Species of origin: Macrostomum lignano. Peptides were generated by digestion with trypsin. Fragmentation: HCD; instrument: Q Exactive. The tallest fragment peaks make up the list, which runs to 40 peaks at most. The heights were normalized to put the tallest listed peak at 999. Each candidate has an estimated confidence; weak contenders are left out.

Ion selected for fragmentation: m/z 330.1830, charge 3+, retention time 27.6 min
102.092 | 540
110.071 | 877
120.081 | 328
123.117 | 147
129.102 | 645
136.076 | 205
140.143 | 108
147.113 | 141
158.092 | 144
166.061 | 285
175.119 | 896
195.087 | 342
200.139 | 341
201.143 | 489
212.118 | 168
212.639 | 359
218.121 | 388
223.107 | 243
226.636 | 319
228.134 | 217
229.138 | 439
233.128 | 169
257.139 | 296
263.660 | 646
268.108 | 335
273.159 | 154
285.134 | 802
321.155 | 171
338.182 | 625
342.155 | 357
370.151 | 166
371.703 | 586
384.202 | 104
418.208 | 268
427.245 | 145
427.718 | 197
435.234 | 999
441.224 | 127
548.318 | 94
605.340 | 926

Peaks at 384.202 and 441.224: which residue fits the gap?
Measured gap 57.022 versus residue mass 57.021: a match to glycine (G).

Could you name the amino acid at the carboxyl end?
R, that is, arginine.

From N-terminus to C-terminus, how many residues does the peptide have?
It has 8 residues.

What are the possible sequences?
#1 VFHGLPYR | 99%

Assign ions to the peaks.
110.071  imm H
120.081  imm F
136.076  imm Y
158.092  y1-17
175.119  y1
195.087  internal HG
218.121  y3(2+)
257.139  internal FH-28
285.134  internal FH
321.155  y2-17
338.182  y2
342.155  internal FHG
371.703  y6(2+)
384.202  b3
418.208  y3-17
435.234  y3
441.224  b4
548.318  y4
605.340  y5

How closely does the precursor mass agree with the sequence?
The calculated value is m/z 330.1836, and the resulting error is -1.9 ppm.

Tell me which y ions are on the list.
y1, y2, y3, y4, y5 and y6.

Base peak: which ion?
You are looking at y3 at m/z 435.234, which corresponds to the last 3 residues (PYR), charge 1+.

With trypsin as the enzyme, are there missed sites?
There are none.